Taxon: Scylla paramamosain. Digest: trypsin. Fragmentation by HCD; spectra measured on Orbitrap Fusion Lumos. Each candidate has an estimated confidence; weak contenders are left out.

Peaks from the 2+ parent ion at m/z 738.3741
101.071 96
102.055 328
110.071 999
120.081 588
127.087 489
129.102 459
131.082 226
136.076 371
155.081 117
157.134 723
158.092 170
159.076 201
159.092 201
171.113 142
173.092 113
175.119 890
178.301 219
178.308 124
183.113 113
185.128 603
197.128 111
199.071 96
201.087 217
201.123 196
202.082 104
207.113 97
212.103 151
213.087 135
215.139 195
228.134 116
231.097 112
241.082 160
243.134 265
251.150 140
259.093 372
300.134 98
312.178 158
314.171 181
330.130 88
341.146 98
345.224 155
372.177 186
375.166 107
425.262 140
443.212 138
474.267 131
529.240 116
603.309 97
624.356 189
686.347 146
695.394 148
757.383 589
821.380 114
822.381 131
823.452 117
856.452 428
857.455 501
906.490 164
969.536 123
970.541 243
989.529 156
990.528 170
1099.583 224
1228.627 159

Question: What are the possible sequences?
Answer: ALEELVAM[+15.9949]EEAVR, very strong, 99%

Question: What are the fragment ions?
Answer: {"imm E": 102.055, "a2": 157.134, "y1-NH3": 158.092, "y1": 175.119, "b2": 185.128, "b3": 314.171, "internal EEA": 330.130, "y3": 345.224, "internal LEE": 372.177, "b4": 443.212, "y4": 474.267, "y5": 603.309, "y6-CH4SO": 686.347, "y7-CH4SO": 757.383, "y7": 821.380, "y8-CH4SO": 856.452, "y9-CH4SO": 969.536}

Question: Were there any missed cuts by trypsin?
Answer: No.

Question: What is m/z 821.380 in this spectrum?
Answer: The ion y7 gives the peak at m/z 821.380; it corresponds to the last 7 residues (AMEEAVR), charge 1+.

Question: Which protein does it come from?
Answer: Alkaline phosphatase (O3P69_009285, A0AAW0TCH3), residues 342 to 354.

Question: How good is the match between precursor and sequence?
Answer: m/z calculated: 738.3741. Resulting error: -0.1 ppm.